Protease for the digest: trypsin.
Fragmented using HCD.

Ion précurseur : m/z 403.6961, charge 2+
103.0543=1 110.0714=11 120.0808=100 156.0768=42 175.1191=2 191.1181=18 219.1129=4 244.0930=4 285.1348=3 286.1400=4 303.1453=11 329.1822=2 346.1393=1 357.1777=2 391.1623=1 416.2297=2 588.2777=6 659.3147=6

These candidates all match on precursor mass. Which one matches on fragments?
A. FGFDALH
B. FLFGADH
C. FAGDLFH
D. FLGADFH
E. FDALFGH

FAGDLFH (C).

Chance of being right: 0.99
Fragment ions:
110.0714 imm(H)
120.0808 imm(F)
156.0768 y1+
191.1181 a2+
219.1129 b2+
244.0930 int AGD
285.1348 y2-H2O+
286.1400 int GDL
303.1453 y2+
357.1777 int AGDL
391.1623 b4+
416.2297 y3+
588.2777 y5+
659.3147 y6+